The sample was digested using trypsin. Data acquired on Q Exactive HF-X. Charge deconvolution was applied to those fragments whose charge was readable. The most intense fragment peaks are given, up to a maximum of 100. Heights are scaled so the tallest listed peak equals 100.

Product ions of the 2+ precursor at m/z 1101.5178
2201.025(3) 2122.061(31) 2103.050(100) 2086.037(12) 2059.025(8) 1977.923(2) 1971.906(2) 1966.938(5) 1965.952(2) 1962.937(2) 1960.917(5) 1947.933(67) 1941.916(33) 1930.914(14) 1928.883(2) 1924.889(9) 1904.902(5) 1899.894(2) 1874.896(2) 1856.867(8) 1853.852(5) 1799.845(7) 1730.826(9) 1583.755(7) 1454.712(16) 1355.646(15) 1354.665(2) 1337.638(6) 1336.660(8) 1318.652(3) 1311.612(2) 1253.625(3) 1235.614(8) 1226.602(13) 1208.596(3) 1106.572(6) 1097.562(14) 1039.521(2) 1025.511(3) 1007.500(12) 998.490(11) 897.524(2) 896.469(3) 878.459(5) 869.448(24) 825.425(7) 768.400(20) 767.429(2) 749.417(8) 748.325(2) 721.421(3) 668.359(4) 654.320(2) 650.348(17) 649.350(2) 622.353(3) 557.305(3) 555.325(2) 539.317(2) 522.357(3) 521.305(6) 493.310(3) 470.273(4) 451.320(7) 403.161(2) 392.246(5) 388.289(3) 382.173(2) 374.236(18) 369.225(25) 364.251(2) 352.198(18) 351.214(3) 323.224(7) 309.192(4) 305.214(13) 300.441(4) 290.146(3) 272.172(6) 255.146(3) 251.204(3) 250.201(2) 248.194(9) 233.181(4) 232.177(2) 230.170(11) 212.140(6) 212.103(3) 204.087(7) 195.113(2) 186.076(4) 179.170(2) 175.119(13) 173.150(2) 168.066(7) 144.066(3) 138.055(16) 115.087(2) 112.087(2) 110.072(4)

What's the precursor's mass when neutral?
It comes to 2201.021 Da, via (m/z − 1.00728) × 2.

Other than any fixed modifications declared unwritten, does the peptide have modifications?
Yes, this peptide carries a TMTpro tag on the N-terminus and phosphorylation on S1.

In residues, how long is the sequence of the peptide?
Residue count: 16.

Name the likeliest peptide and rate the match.
  (+304.21)-S(+79.97)FEVEEVETPNSTPPR, firm, 99%

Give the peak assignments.
369.23 -> y3, 869.45 -> y8, 768.40 -> y7, 352.20 -> y3-NH3, 650.35 -> b3-H3PO4, 1454.71 -> y13, 1355.65 -> y12, 1097.56 -> y10, 305.21 -> tag ion, 1226.60 -> y11, 175.12 -> y1, 1007.50 -> b6-H3PO4, 998.49 -> y9, 1730.83 -> y15, 749.42 -> b4-H3PO4, 1336.66 -> b9-H3PO4, 1235.61 -> b8-H3PO4, 1583.76 -> y14, 1106.57 -> b7-H3PO4, 1337.64 -> y12-H2O, 521.31 -> b2-H3PO4, 272.17 -> y2, 878.46 -> b5-H3PO4, 470.27 -> y4, 351.21 -> y3-H2O, 255.15 -> y2-NH3, 557.31 -> y5, 1208.60 -> y11-H2O, 748.33 -> b3, 654.32 -> y6-NH3, 112.09 -> imm(R-NH3)